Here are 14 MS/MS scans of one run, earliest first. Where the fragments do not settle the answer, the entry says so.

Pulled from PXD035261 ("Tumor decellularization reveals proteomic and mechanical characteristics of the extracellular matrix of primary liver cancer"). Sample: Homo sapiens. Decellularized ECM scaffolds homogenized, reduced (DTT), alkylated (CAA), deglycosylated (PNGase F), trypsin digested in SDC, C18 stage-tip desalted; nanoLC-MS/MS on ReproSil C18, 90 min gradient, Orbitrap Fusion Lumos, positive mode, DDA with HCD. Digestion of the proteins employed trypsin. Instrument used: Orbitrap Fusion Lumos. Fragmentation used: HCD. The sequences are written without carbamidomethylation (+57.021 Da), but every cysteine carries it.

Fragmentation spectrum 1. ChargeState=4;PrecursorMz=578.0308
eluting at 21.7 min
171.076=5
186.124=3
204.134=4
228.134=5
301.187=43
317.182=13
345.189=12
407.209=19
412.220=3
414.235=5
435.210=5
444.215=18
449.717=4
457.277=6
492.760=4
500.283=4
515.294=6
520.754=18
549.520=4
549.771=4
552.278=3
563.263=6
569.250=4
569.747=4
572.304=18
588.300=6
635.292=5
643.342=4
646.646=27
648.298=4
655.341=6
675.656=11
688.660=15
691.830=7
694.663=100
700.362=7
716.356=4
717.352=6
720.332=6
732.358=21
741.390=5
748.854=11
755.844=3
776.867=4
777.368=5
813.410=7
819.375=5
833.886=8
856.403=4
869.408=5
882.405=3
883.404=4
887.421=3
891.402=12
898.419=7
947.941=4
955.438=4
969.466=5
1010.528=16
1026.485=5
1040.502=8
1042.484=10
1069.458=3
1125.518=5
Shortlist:
- GGLGSP[+15.9949]GP[+15.9949]KGDKGEP[+15.9949]GGP[+15.9949]GADGVPGK | 70%
Observed mass: 2308.094 Da
Identified fragments:
- 204.13: y2
- 301.19: y3
- 457.28: y5
- 572.30: y6
- 643.34: y7
- 700.36: y8
- 813.41: y9
- 407.21: y9++
- 1040.50: y12
- 520.75: y12++
- 552.28: y18+++
- 969.47: y21++
- 646.65: y21+++
- 675.66: y22+++
- 694.66: y23+++
- 732.36: y24+++
- 549.52: y24++++
- 228.13: b3
- 691.83: b15++
- 748.85: b17++
- 833.89: b19++
- 869.41: b20++
- 186.12: y2-H2O
- 171.08: internal-P[+15.9949]G
- 412.22: internal-P[+15.9949]GP[+15.9949]K
- 549.77: y24++++ M+1

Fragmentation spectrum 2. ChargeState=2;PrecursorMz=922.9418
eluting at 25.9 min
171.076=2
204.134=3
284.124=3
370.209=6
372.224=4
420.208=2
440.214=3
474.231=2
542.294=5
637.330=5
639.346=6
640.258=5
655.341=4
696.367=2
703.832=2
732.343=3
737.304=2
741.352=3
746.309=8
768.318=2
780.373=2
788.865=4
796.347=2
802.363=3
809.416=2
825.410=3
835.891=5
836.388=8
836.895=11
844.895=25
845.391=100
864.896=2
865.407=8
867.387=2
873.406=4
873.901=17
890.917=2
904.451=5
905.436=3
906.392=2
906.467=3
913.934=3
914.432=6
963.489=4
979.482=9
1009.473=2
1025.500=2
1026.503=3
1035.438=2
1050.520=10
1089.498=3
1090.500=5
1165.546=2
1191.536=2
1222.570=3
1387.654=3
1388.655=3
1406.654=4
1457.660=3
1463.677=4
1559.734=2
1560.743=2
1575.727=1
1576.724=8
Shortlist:
- VGP[+15.9949]P[+15.9949]GPSGNAGP[+15.9949]P[+15.9949]GPP[+15.9949]GPAGK | 55%
- VGP[+15.9949]P[+15.9949]GPSGNAGPP[+15.9949]GP[+15.9949]P[+15.9949]GPAGK | 15%
The fragments leave the site open.
Observed mass: 1843.869 Da
Identified fragments, taking the likeliest candidate:
- 204.13: y2
- 372.22: y4
- 542.29: y6
- 639.35: y7
- 696.37: y8
- 809.42: y9
- 979.48: y11
- 1050.52: y12
- 1575.73: y18
- 844.90: y19++
- 873.41: y20++
- 440.21: b5
- 905.44: y10-NH3
- 1387.65: y16-H2O
- 1388.66: y16-NH3
- 835.89: y19-H2O++
- 836.39: y19-NH3++
- 864.90: y20-NH3++
- 906.39: b11-NH3
- 913.93: precursor-H2O++
- 914.43: precursor-NH3++
- 284.12: internal-GP[+15.9949]P[+15.9949]
- 836.90: y19-NH3++ M+1

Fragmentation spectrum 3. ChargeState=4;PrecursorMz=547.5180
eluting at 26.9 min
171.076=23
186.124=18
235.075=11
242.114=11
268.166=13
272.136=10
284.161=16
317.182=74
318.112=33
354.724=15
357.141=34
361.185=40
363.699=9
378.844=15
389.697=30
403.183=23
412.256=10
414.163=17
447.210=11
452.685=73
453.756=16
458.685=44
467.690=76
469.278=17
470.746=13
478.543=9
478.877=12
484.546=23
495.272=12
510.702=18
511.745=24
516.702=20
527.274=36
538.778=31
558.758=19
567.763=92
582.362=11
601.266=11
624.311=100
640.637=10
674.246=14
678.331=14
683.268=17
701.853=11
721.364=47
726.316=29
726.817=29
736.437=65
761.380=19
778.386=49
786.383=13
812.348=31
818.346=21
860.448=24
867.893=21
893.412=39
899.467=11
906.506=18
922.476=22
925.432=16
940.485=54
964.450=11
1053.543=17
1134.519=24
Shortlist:
- GPLGKP[+15.9949]GLP[+15.9949]GM[+15.9949]P[+15.9949]GADGPP[+15.9949]GHP[+15.9949]GK | 35%
- GP[+15.9949]LGKPGLP[+15.9949]GM[+15.9949]P[+15.9949]GADGPP[+15.9949]GHP[+15.9949]GK | 25%
The fragments leave the site open.
Observed mass: 2186.043 Da
Identified fragments, taking the likeliest candidate:
- 317.18: y3
- 624.31: y6
- 721.36: y7
- 361.19: y7++
- 778.39: y8
- 389.70: y8++
- 893.41: y9
- 447.21: y9++
- 964.45: y10
- 1134.52: y12
- 567.76: y12++
- 378.84: y12+++
- 726.32: y15++
- 484.55: y15+++
- 867.89: y18++
- 640.64: y20+++
- 678.33: y21+++
- 268.17: b3
- 736.44: b8
- 906.51: b10
- 453.76: b10++
- 1053.54: b11
- 527.27: b11++
- 186.12: y2-H2O
- 558.76: y12-H2O++
- 171.08: internal-P[+15.9949]G
- 242.11: internal-P[+15.9949]GA
- 284.16: internal-P[+15.9949]GL
- 318.11: internal-P[+15.9949]GM[+15.9949]
- 357.14: internal-P[+15.9949]GAD
- 412.26: internal-LGKP[+15.9949]
- 414.16: internal-P[+15.9949]GADG
- 601.27: internal-P[+15.9949]GLP[+15.9949]GM[+15.9949]
- 726.82: y15++ M+1

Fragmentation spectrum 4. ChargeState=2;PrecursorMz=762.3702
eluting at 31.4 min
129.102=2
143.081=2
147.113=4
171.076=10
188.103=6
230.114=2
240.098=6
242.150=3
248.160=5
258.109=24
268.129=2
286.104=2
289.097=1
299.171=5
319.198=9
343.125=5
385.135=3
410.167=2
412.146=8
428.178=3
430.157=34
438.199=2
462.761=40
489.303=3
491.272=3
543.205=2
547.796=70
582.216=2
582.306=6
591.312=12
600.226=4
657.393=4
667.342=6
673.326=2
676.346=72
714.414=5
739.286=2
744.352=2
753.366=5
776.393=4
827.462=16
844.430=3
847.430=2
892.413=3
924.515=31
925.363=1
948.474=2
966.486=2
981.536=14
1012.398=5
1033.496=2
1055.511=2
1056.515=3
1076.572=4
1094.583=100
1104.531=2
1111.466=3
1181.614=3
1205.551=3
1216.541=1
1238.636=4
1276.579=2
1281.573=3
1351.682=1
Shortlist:
- GDP[+15.9949]GSP[+15.9949]GPP[+15.9949]GPAGIATK | 90%
Elemental formula: C64H102N18O25
Explained intensity: 88%
From protein: Collagen alpha-1(X) chain (COL10A1, Q03692)
Protein positions: 467-483
Observed mass: 1522.726 Da
Identified fragments:
- 147.11: y1
- 248.16: y2
- 319.20: y3
- 489.30: y5
- 657.39: y7
- 714.41: y8
- 827.46: y9
- 924.52: y10
- 462.76: y10++
- 981.54: y11
- 491.27: y11++
- 1094.58: y12
- 547.80: y12++
- 1181.61: y13
- 591.31: y13++
- 1238.64: y14
- 1351.68: y15
- 676.35: y15++
- 286.10: b3
- 343.13: b4
- 430.16: b5
- 543.21: b6
- 600.23: b7
- 1205.55: b14
- 1276.58: b15
- 129.10: y1-H2O
- 1076.57: y12-H2O
- 582.31: y13-H2O++
- 667.34: y15-H2O++
- 412.15: b5-H2O
- 582.22: b7-H2O
- 258.11: a3
- 753.37: precursor-H2O++
- 143.08: internal-P[+15.9949]G-CO
- 171.08: internal-P[+15.9949]G
- 242.15: internal-AGI
- 268.13: internal-P[+15.9949]GP
- 428.18: internal-P[+15.9949]GSP[+15.9949]G
- 438.20: internal-P[+15.9949]GPP[+15.9949]G

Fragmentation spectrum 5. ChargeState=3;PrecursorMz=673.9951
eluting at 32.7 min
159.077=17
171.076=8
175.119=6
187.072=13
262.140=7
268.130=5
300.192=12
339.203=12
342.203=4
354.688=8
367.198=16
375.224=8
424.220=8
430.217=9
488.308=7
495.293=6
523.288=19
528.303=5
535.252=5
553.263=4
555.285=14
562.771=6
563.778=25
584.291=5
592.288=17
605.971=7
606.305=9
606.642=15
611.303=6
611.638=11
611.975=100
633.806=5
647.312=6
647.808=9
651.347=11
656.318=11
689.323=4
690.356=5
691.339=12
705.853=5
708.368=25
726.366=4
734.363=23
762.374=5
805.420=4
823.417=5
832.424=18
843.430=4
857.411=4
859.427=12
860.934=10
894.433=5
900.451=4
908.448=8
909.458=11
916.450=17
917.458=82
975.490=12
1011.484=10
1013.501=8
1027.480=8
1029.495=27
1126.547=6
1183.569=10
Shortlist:
- GEP[+15.9949]GPVGVQGPP[+15.9949]GP[+15.9949]AGEEGKR | 75%
Observed mass: 2018.963 Da
Identified fragments:
- 175.12: y1
- 859.43: y8
- 430.22: y8++
- 916.45: y9
- 1029.50: y10
- 1126.55: y11
- 563.78: y11++
- 1183.57: y12
- 592.29: y12++
- 656.32: y13++
- 705.85: y14++
- 734.36: y15++
- 832.42: y17++
- 860.93: y18++
- 917.46: y19++
- 611.98: y19+++
- 187.07: b2
- 553.26: b6
- 894.43: b10
- 1011.48: y10-H2O
- 647.31: y13-H2O++
- 647.81: y13-NH3++
- 823.42: y17-H2O++
- 908.45: y19-H2O++
- 535.25: b6-H2O
- 691.34: b8-H2O
- 159.08: a2
- 171.08: internal-P[+15.9949]G
- 268.13: internal-P[+15.9949]GP
- 367.20: internal-P[+15.9949]GPV
- 424.22: internal-P[+15.9949]GPVG
- 523.29: internal-P[+15.9949]GPVGV

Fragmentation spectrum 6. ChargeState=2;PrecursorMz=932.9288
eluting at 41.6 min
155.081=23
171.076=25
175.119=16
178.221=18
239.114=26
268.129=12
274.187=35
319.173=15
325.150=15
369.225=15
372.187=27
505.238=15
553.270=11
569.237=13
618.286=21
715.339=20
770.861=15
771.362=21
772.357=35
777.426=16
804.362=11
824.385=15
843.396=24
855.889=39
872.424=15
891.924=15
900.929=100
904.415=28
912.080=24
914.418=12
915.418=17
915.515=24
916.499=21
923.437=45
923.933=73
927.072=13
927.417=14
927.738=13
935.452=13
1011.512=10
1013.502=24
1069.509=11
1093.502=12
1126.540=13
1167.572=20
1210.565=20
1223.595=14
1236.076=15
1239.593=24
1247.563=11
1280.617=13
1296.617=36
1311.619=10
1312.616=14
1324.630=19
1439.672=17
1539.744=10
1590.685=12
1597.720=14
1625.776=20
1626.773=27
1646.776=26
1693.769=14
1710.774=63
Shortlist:
- GPP[+15.9949]GPM[+15.9949]GP[+15.9949]P[+15.9949]GLAGPP[+15.9949]GESGR | 50%
- GPP[+15.9949]GP[+15.9949]MGP[+15.9949]P[+15.9949]GLAGPP[+15.9949]GESGR | 20%
The fragments leave the site open.
Observed mass: 1863.843 Da
Identified fragments, taking the likeliest candidate:
- 175.12: y1
- 319.17: y3
- 505.24: y5
- 618.29: y6
- 715.34: y7
- 772.36: y8
- 843.40: y9
- 1013.50: y11
- 1126.54: y12
- 1239.59: y13
- 1296.62: y14
- 770.86: y16++
- 1597.72: y17
- 1710.77: y18
- 855.89: y18++
- 904.42: y19++
- 155.08: b2
- 268.13: b3
- 325.15: b4
- 569.24: b6
- 1093.50: b12
- 1247.56: b14
- 1646.78: y18-CH4SO
- 872.42: y19-CH4SO++
- 900.93: precursor-CH4SO++
- 923.93: precursor-H2O++
- 171.08: internal-P[+15.9949]G
- 771.36: y16++ M+1

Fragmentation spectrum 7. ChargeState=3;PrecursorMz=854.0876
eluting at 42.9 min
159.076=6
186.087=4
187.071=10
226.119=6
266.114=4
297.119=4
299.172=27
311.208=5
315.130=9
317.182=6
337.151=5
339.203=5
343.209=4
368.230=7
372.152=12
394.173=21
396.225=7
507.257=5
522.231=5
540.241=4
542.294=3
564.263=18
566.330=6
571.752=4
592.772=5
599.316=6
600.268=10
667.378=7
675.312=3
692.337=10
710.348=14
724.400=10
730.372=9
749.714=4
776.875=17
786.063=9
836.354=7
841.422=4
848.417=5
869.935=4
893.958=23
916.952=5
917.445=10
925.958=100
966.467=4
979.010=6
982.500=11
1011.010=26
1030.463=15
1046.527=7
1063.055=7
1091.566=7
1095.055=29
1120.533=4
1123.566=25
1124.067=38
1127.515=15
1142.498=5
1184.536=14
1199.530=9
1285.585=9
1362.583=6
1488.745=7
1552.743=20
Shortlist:
- GEQGPAGLP[+15.9949]GKPGLTGPP[+15.9949]GNM[+15.9949]GPQGP[+15.9949]K | 70%
Observed mass: 2559.241 Da
Identified fragments:
- 317.18: y3
- 542.29: y5
- 599.32: y6
- 1030.46: y10
- 1127.52: y11
- 564.26: y11++
- 1184.54: y12
- 592.77: y12++
- 1285.59: y13
- 1552.74: y16
- 776.88: y16++
- 925.96: y19++
- 982.50: y20++
- 1011.01: y21++
- 1046.53: y22++
- 1095.06: y23++
- 1123.57: y24++
- 187.07: b2
- 315.13: b3
- 372.15: b4
- 540.24: b6
- 710.35: b8
- 299.17: y3-H2O
- 966.47: y10-CH4SO
- 1120.53: y12-CH4SO
- 1488.75: y16-CH4SO
- 893.96: y19-CH4SO++
- 916.95: y19-H2O++
- 917.45: y19-NH3++
- 979.01: y21-CH4SO++
- 1063.06: y23-CH4SO++
- 1091.57: y24-CH4SO++
- 297.12: b3-H2O
- 522.23: b6-H2O
- 692.34: b8-H2O
- 159.08: a2
- 848.42: precursor-NH3+++
- 186.09: internal-QG
- 226.12: internal-PQ
- 339.20: internal-PAGL
- 396.23: internal-P[+15.9949]GKP
- 566.33: internal-P[+15.9949]GKPGL
- 1124.07: y24++ M+1

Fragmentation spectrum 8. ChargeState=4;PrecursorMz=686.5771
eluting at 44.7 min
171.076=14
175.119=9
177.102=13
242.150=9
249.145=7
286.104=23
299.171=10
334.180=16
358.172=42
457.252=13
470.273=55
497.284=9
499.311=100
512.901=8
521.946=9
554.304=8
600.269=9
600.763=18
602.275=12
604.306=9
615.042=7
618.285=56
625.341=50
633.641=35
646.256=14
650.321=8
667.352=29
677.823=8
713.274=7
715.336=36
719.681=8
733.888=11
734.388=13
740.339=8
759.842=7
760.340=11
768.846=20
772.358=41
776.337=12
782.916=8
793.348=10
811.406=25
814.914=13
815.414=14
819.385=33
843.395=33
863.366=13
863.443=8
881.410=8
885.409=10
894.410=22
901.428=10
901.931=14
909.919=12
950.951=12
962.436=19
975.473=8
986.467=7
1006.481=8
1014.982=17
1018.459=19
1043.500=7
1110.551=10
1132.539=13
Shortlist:
- QGPSGASGERGPP[+15.9949]GPMGPPGLAGPP[+15.9949]GESGR | 30%
Observed mass: 2742.279 Da
Identified fragments:
- 175.12: y1
- 618.29: y6
- 715.34: y7
- 358.17: y7++
- 772.36: y8
- 843.40: y9
- 1110.55: y12
- 604.31: y13++
- 740.34: b16++
- 768.85: b17++
- 894.41: b20++
- 950.95: b21++
- 986.47: b22++
- 1014.98: b23++
- 600.27: y6-H2O
- 759.84: b17-H2O++
- 760.34: b17-NH3++
- 885.41: b20-H2O++
- 242.15: internal-GLA
- 299.17: internal-GLAG

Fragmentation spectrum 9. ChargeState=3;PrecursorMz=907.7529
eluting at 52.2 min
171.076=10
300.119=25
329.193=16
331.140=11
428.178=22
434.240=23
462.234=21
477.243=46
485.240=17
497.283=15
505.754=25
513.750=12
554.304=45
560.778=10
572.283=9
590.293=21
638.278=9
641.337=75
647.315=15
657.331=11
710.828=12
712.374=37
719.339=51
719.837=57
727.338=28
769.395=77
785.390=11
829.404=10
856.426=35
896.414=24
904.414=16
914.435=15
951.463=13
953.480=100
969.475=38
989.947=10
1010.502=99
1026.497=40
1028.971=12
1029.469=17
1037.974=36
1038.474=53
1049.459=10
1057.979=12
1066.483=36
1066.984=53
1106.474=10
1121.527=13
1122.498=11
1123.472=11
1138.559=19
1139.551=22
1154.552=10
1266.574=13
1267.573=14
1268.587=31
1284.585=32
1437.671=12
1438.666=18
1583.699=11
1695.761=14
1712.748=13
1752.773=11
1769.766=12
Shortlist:
- GFSGLQGPP[+15.9949]GP[+15.9949]P[+15.9949]GSP[+15.9949]GEQGPSGASGPAGPR | 70%
Observed mass: 2720.237 Da
Identified fragments:
- 329.19: y3
- 497.28: y5
- 554.30: y6
- 641.34: y7
- 712.37: y8
- 769.40: y9
- 856.43: y10
- 953.48: y11
- 477.24: y11++
- 1010.50: y12
- 505.75: y12++
- 1138.56: y13
- 1437.67: y16
- 719.34: y16++
- 904.41: y20++
- 1037.97: y23++
- 1066.48: y24++
- 462.23: b5
- 590.29: b6
- 647.32: b7
- 914.44: b10
- 1284.59: b14
- 1583.70: b17
- 1121.53: y13-NH3
- 560.78: y13-H2O++
- 710.83: y16-NH3++
- 1028.97: y23-H2O++
- 1029.47: y23-NH3++
- 1057.98: y24-NH3++
- 331.14: b4-H2O
- 572.28: b6-H2O
- 727.34: b8-NH3
- 1266.57: b14-H2O
- 434.24: a5
- 171.08: internal-P[+15.9949]G
- 300.12: internal-P[+15.9949]GE
- 428.18: internal-P[+15.9949]GEQ
- 719.84: y16++ M+1
- 1038.47: y23++ M+1
- 1066.98: y24++ M+1
- 1267.57: b14-H2O M+1
- 1438.67: y16 M+1

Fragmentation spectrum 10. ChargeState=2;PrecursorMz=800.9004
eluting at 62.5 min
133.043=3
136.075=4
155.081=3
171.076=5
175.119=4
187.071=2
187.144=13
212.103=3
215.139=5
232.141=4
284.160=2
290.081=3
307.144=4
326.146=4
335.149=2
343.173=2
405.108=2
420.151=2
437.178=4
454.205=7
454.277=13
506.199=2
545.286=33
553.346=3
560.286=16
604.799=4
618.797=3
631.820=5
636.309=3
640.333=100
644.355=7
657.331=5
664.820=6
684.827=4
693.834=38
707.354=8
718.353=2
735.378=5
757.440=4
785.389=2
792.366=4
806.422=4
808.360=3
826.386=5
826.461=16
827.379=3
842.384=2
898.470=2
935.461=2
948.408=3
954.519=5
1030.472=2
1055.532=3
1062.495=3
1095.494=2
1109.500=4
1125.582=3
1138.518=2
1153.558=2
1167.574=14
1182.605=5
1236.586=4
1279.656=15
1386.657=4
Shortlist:
- TLP[+15.9949]GGNQCIVPICR | 70%
Observed mass: 1599.786 Da
Identified fragments:
- 175.12: y1
- 335.15: y2
- 545.29: y4
- 644.36: y5
- 757.44: y6
- 1386.66: y12
- 693.83: y12++
- 215.14: b2
- 1153.56: b11
- 187.14: a2
- 284.16: internal-LP[+15.9949]G
- 133.04: immonium C(cam)

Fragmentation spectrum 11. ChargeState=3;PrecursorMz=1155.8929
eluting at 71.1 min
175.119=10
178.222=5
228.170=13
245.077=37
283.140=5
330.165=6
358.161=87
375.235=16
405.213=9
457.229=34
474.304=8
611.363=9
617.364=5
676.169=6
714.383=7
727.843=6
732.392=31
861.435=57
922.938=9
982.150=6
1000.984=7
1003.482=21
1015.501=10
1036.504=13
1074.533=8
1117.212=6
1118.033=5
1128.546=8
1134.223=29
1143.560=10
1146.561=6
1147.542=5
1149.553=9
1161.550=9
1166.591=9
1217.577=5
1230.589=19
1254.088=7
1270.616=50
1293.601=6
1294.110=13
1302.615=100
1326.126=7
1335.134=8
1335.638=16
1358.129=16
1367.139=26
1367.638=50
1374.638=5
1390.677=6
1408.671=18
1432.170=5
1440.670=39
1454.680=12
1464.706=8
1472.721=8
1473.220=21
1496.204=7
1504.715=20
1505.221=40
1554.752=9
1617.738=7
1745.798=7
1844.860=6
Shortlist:
- DELVKFEPGQSYAGVVQYSHSQM[+15.9949]QEHVSLR via the M+1 peak | 99%
Elemental formula: C151H230N42O50S
Explained intensity: 90%
From protein: Collagen alpha-1(VI) chain (COL6A1, P12109)
Protein positions: 648-677
Observed mass: 3464.657 Da (M+1 peak)
Identified fragments:
- 175.12: y1
- 375.24: y3
- 474.30: y4
- 611.36: y5
- 1367.64: y11
- 1454.68: y12
- 727.84: y12++
- 1617.74: y13
- 1745.80: y14
- 1844.86: y15
- 922.94: y15++
- 1000.98: y17++
- 1036.50: y18++
- 1254.09: y22++
- 1302.62: y23++
- 1367.14: y24++
- 1440.67: y25++
- 1504.72: y26++
- 1117.21: y29+++
- 245.08: b2
- 358.16: b3
- 457.23: b4
- 732.39: b6
- 861.44: b7
- 1015.50: b9
- 1143.56: b10
- 1230.59: b11
- 1464.71: b13
- 1118.03: b20++
- 1161.55: b21++
- 1166.59: y10-CH4SO
- 1390.68: y12-CH4SO
- 1270.62: y23-CH4SO++
- 1293.60: y23-H2O++
- 1294.11: y23-NH3++
- 1335.13: y24-CH4SO++
- 1358.13: y24-H2O++
- 1408.67: y25-CH4SO++
- 1432.17: y25-NH3++
- 1472.72: y26-CH4SO++
- 714.38: b6-H2O
- 330.17: a3
- 1134.22: precursor-CH4SO+++
- 1149.55: precursor-H2O+++
- 228.17: internal-VK
- 283.14: internal-PGQ
- 405.21: internal-KFE
- 1335.64: y24-CH4SO++ M+1
- 1473.22: y26-CH4SO++ M+1
- 1505.22: y26++ M+1

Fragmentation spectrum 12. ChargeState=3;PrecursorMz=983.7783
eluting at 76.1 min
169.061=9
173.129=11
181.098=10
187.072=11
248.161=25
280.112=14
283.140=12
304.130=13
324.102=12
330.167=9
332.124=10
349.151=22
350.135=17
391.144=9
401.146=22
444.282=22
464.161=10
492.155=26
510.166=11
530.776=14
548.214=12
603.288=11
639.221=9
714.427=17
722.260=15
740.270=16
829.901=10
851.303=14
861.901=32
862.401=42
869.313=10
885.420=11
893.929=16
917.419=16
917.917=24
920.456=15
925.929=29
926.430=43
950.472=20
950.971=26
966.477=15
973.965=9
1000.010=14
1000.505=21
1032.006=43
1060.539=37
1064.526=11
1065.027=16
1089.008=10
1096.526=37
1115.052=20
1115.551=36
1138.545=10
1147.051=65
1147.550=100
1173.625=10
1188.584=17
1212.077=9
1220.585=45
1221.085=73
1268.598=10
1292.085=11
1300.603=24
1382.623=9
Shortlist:
- EGYCFTEVLQNM[+15.9949]CQIGSSN[+0.9840]RNPVTK | 90%
- EGYCFTEVLQNM[+15.9949]CQIGSSNRN[+0.9840]PVTK | 5%
The fragments leave the site open.
Elemental formula: C122H193N35O44S3
Explained intensity: 79%
From protein: Fibrillin-1 (FBN1, P35555)
Protein positions: 2336-2360
Observed mass: 2948.313 Da
Identified fragments, taking the likeliest candidate:
- 248.16: y2
- 444.28: y4
- 714.43: y6
- 1060.54: y10
- 530.78: y10++
- 1173.63: y11
- 861.90: y15++
- 925.93: y16++
- 1032.01: y18++
- 1096.53: y19++
- 1147.05: y20++
- 1220.59: y21++
- 1300.60: y22++
- 187.07: b2
- 350.14: b3
- 510.17: b4
- 829.90: y15-CH4SO++
- 893.93: y16-CH4SO++
- 917.42: y16-NH3++
- 973.97: y17-NH3++
- 1000.01: y18-CH4SO++
- 1064.53: y19-CH4SO++
- 1115.05: y20-CH4SO++
- 1138.55: y20-NH3++
- 1188.58: y21-CH4SO++
- 1212.08: y21-NH3++
- 1268.60: y22-CH4SO++
- 1292.09: y22-NH3++
- 169.06: b2-H2O
- 332.12: b3-H2O
- 492.16: b4-H2O
- 639.22: b5-H2O
- 740.27: b6-H2O
- 869.31: b7-H2O
- 324.10: internal-YC
- 330.17: internal-TEV
- 862.40: y15++ M+1
- 917.92: y16-NH3++ M+1
- 926.43: y16++ M+1
- 1000.51: y18-CH4SO++ M+1
- 1065.03: y19-CH4SO++ M+1
- 1115.55: y20-CH4SO++ M+1
- 1147.55: y20++ M+1
- 1221.09: y21++ M+1

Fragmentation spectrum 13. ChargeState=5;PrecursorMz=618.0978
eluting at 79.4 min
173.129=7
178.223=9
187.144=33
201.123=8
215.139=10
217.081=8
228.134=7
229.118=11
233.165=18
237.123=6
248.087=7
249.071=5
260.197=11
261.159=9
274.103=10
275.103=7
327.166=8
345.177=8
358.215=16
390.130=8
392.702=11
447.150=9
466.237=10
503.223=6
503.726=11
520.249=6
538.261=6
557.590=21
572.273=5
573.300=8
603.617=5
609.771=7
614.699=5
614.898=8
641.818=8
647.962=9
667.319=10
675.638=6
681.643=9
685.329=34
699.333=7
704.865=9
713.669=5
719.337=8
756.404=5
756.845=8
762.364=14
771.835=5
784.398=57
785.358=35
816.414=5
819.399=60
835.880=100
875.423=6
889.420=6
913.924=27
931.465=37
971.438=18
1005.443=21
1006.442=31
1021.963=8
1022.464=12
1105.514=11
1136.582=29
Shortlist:
- HAELSFVFLTDGVTGN[+0.9840]DSLHESAHSMRK | 90%
Elemental formula: C133H204N38O45S
Explained intensity: 61%
From protein: Collagen alpha-2(VI) chain (COL6A2, P12110)
Protein positions: 939-966
Observed mass: 3085.453 Da
Identified fragments:
- 816.41: y7
- 641.82: y11++
- 699.33: y12++
- 756.85: y13++
- 785.36: y14++
- 835.88: y15++
- 557.59: y15+++
- 913.92: y17++
- 971.44: y18++
- 647.96: y18+++
- 1021.96: y19++
- 681.64: y19+++
- 719.34: y20+++
- 538.26: b5
- 685.33: b6
- 784.40: b7
- 392.70: b7++
- 931.47: b8
- 466.24: b8++
- 573.30: b10++
- 520.25: b5-H2O
- 667.32: b6-H2O
- 756.40: a7
- 173.13: internal-LS-CO
- 187.14: internal-LT-CO
- 201.12: internal-LS
- 215.14: internal-LT
- 217.08: internal-TD
- 233.17: internal-FL-CO
- 261.16: internal-FL
- 274.10: internal-TDG
- 1022.46: y19++ M+1

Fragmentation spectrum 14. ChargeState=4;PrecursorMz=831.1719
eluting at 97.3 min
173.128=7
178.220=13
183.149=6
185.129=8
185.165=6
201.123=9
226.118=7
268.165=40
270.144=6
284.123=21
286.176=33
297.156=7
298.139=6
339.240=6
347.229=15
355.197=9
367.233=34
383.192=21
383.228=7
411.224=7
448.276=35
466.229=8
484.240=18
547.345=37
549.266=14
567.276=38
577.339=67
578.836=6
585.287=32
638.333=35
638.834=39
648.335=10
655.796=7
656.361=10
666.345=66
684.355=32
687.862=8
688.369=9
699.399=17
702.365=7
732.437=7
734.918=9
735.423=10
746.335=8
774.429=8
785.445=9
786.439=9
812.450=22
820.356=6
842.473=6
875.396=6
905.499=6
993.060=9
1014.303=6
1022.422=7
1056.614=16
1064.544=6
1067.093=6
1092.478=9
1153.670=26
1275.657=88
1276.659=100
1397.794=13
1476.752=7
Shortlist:
- GKN[+0.9840]GGPAYEM[+15.9949]PAFTAELTAPFPPVGAPVKFNK via the M+1 peak | 90%
Elemental formula: C154H230N36O44S
Explained intensity: 18%
From protein: Collagen alpha-1(VIII) chain (COL8A1, P27658)
Protein positions: 606-637
Observed mass: 3320.658 Da (M+1 peak)
Identified fragments:
- 732.44: y6
- 1056.61: y10
- 1153.67: y11
- 577.34: y11++
- 1397.79: y13
- 699.40: y13++
- 734.92: y14++
- 785.45: y15++
- 875.40: b9
- 1022.42: b10
- 284.12: b3-NH3
- 735.42: y14++ M+1